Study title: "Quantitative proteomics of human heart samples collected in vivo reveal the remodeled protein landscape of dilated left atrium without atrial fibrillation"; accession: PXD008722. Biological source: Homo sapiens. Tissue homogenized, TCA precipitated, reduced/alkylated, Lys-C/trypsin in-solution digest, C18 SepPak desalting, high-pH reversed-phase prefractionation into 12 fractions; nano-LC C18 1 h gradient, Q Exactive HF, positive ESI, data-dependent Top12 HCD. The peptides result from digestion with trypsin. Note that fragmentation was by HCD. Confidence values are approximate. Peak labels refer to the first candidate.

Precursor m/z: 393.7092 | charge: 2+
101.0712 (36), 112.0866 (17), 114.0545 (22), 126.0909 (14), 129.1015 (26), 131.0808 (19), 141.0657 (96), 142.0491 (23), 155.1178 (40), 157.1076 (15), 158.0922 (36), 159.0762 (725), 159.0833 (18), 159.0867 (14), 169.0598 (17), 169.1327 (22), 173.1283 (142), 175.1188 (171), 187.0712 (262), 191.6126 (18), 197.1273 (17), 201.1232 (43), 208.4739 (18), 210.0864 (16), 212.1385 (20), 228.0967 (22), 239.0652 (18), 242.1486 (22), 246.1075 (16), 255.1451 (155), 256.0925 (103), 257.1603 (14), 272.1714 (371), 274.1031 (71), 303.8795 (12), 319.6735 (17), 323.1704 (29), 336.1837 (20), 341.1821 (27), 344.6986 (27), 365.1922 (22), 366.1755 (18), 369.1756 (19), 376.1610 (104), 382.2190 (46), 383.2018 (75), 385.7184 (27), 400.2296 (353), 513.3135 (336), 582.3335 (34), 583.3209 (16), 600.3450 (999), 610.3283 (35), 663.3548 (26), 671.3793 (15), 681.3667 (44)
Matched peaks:
175.1188	y1+
272.1714	y2+
400.2296	y3+
513.3135	y4+
257.1603	y4++
600.3450	y5+
671.3793	y6+
187.0712	b2+
274.1031	b3+
157.1076	y1-H2O+
158.0922	y1-NH3+
255.1451	y2-NH3+
382.2190	y3-H2O+
383.2018	y3-NH3+
582.3335	y5-H2O+
583.3209	y5-NH3+
169.0598	b2-H2O+
256.0925	b3-H2O+
369.1756	b4-H2O+
159.0762	a2+
246.1075	a3+
173.1283	internal SL-CO
201.1232	internal SL
242.1486	internal LQ
101.0712	Imm-Q
112.0866	Imm-R-NH3
Leading candidate: DASLQPR [99%]
Modifications: none
Calculated mass: 785.4032 Da
Share of listed intensity explained: 83%
Cleavages seen: 6 of 6
Source protein: E3 ubiquitin-protein ligase RNF114 (RNF114, Q9Y508)
Location: 127-133
Organism: Homo sapiens
Residues whose order the peaks leave open: none